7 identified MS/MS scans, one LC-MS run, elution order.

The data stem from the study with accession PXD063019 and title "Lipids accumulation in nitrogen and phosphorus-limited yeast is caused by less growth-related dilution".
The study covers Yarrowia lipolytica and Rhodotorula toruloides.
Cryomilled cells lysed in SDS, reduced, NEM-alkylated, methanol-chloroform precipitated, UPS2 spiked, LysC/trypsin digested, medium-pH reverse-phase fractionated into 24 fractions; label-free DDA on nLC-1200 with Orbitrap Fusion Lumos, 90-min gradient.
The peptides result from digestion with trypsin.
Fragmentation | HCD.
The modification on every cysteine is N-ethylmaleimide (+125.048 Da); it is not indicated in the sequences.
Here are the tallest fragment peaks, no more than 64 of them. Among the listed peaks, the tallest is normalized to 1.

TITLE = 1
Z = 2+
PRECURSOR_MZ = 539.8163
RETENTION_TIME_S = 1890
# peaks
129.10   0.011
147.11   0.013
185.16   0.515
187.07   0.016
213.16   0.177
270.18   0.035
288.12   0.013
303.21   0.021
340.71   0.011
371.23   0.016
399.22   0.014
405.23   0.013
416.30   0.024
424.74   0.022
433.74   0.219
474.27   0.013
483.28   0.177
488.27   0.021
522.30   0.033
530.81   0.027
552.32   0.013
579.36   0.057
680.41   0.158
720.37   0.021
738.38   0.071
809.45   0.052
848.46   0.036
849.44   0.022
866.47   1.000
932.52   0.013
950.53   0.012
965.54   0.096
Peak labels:
147.11,y(1)+ +K
303.21,y(2)+ +R
416.30,y(3)+ +I
579.36,y(4)+ +Y
680.41,y(5)+ +T
340.71,y(5)++
809.45,y(6)+ +E
405.23,y(6)++
866.47,y(7)+ +G
433.74,y(7)++
965.54,y(8)+ +V
483.28,y(8)++
213.16,b(2)+ +LV
270.18,b(3)+ +G
399.22,b(4)+ +E
932.52,b(8)+
129.10,y(1)-H2O+
848.46,y(7)-H2O+
849.44,y(7)-NH3+
424.74,y(7)-H2O++
474.27,y(8)-H2O++
185.16,a(2)+
371.23,a(4)+
530.81,p-H2O++
187.07,GE internal
288.12,GET internal
Peptide matches: {"LVGETYIRK": 0.99}

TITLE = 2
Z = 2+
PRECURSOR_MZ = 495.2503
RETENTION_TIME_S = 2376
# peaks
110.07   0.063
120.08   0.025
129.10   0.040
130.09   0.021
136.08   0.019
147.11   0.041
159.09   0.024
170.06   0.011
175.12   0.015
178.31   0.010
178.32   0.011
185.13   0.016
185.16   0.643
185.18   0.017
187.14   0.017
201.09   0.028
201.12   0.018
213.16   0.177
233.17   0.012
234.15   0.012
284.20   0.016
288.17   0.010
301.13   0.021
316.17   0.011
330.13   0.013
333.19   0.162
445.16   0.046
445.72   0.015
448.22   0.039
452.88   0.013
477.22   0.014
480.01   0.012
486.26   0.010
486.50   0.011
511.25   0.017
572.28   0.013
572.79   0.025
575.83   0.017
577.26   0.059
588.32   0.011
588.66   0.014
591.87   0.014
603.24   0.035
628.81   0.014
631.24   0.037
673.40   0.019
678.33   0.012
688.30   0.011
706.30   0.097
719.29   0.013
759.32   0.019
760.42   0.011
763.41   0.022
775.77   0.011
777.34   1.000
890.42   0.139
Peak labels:
147.11,y(1)+ +K
333.19,y(2)+ +W
448.22,y(3)+ +D
577.26,y(4)+ +E
706.30,y(5)+ +E
777.34,y(6)+ +A
890.42,y(7)+ +I
445.72,y(7)++
213.16,b(2)+ +VI
284.20,b(3)+ +A
129.10,y(1)-H2O+
130.09,y(1)-NH3+
316.17,y(2)-NH3+
688.30,y(5)-H2O+
185.16,a(2)+
185.13,IA internal
201.09,AE internal
330.13,AEE internal
445.16,AEED internal
159.09,imm W
Peptide matches: {"VIAEEDWK": 0.99}

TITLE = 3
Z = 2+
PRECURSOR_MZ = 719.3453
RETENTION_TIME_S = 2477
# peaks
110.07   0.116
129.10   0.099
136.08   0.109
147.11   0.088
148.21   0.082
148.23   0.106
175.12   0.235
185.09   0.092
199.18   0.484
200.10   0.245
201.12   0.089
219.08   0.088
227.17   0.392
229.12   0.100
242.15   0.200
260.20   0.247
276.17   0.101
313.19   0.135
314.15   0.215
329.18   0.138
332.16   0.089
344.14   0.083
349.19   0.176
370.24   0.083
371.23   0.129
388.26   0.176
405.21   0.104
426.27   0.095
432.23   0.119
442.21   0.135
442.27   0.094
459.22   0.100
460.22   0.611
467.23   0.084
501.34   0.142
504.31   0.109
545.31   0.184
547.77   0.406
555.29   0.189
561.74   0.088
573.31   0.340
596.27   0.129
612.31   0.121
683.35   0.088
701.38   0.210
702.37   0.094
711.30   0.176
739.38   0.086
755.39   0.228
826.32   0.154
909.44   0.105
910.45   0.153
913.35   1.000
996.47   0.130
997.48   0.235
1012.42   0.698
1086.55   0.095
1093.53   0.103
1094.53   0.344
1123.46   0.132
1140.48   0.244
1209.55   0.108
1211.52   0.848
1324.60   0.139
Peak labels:
175.12,y(1)+ +R
467.23,y(3)+ +YE
596.27,y(4)+ +E
711.30,y(5)+ +D
826.32,y(6)+ +D
913.35,y(7)+ +S
1012.42,y(8)+ +V
1140.48,y(9)+ +Q
1211.52,y(10)+ +A
1324.60,y(11)+ +L
227.17,b(2)+ +IL
426.27,b(4)+ +AQ
1123.46,y(9)-NH3+
561.74,y(9)-H2O++
199.18,a(2)+
200.10,AQ internal
313.19,LAQ internal
136.08,imm Y
Peptide matches: {"ILAQVSDDEYER": 0.99}

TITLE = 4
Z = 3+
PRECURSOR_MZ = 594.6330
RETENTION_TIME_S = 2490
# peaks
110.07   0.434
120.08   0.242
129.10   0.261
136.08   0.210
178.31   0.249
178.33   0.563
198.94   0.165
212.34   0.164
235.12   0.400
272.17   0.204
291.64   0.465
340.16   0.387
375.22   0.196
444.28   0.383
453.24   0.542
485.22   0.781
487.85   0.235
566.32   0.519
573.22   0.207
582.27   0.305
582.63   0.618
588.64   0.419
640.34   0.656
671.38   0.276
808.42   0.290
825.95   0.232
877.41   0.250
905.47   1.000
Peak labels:
444.28,y(4)+
808.42,y(7)+ +NSY
905.47,y(8)+ +P
453.24,y(8)++
235.12,b(2)+ +HP
485.22,b(4)+ +SY
582.27,b(5)+ +P
291.64,b(5)++
340.16,b(6)++ +P
877.41,b(8)+ +PT
129.10,y(1)-H2O+
640.34,y(12)-H2O++
588.64,p-H2O+++
110.07,imm H
136.08,imm Y
Peptide matches: {"HPSYPPPTPNSYPLSK": 0.90}
From protein: Rhomboid-type serine protease (FGENESH: predicted gene_8.214, A0A0K3CHS6)

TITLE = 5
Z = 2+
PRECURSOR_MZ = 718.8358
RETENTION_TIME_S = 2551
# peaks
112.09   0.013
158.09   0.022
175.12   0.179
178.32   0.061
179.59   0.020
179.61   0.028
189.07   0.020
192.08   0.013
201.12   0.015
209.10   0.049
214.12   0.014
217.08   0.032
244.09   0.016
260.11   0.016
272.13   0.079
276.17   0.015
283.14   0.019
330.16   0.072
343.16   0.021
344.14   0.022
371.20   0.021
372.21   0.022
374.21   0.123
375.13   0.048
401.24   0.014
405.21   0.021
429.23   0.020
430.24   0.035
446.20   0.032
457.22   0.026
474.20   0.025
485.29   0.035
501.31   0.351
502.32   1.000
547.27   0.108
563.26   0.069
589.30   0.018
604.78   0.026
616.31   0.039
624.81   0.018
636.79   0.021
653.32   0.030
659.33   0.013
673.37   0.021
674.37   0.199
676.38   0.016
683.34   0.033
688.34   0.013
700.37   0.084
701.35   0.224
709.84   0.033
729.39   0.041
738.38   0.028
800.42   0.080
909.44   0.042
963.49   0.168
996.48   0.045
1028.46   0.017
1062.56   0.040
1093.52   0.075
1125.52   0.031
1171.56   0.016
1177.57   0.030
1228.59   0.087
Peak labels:
175.12,y(1)+ +R
276.17,y(2)+ +T
405.21,y(3)+ +E
738.38,y(6)+ +SFV
909.44,y(8)+ +GN
996.48,y(9)+ +S
1093.52,y(10)+ +P
547.27,y(10)++
604.78,y(11)++ +D
344.14,b(3)+ +LDD
158.09,y(1)-NH3+
201.12,a(2)+
709.84,p-H2O++
112.09,imm R-NH3
Peptide matches: {"LDDPSGNSFVETR": 0.99}

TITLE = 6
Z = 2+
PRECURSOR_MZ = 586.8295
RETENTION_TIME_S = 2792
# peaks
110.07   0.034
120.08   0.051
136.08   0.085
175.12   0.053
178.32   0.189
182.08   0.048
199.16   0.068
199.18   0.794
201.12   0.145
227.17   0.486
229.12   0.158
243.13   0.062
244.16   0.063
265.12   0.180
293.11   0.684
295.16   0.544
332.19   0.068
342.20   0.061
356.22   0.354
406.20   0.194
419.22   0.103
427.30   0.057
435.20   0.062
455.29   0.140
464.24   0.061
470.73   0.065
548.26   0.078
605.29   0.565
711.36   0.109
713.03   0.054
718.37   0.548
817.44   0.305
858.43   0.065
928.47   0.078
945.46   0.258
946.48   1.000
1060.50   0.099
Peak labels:
332.19,y(3)+ +GQK
419.22,y(4)+ +S
548.26,y(5)+ +E
605.29,y(6)+ +G
718.37,y(7)+ +I
817.44,y(8)+ +V
946.48,y(9)+ +E
227.17,b(2)+ +LI
356.22,b(3)+ +E
455.29,b(4)+ +V
928.47,y(9)-H2O+
199.18,a(2)+
201.12,EV-CO internal
229.12,EV internal
243.13,IE internal
Peptide matches: {"LIEVIGESGQK": 0.99}

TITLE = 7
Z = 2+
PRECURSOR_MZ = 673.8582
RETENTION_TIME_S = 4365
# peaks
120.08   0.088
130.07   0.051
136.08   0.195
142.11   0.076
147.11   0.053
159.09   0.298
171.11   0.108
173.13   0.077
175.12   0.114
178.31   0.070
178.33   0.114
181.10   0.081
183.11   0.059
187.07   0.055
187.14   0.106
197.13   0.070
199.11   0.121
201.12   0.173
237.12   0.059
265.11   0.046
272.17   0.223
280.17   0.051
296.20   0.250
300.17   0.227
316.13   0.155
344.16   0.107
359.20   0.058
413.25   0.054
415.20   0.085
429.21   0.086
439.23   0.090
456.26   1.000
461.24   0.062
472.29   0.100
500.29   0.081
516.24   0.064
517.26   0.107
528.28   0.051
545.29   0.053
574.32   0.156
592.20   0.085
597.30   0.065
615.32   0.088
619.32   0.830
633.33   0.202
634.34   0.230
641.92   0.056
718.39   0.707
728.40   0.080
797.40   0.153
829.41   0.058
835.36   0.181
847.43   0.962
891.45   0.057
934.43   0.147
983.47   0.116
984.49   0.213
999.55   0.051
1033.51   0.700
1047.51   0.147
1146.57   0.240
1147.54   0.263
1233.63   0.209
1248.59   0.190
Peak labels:
175.12,y(1)+ +R
359.20,y(3)+ +PS
456.26,y(4)+ +P
619.32,y(5)+ +Y
718.39,y(6)+ +V
847.43,y(7)+ +E
1033.51,y(8)+ +W
517.26,y(8)++
1233.63,y(10)+ +SL
201.12,b(2)+ +IS
500.29,b(4)+ +LW
728.40,b(6)+ +EV
439.23,y(4)-NH3+
829.41,y(7)-H2O+
183.11,b(2)-H2O+
296.20,b(3)-H2O+
173.13,a(2)+
472.29,a(4)+
272.17,LW-CO internal
300.17,LW internal
316.13,WE internal
415.20,WEV internal
429.21,LWE internal
528.28,LWEV internal
136.08,imm Y
159.09,imm W
Peptide matches: {"ISLWEVYPPSR": 0.99}
From protein: ASTRA-associated protein 1 (FGENESH: predicted gene_3.59, A0A0K3CAS3)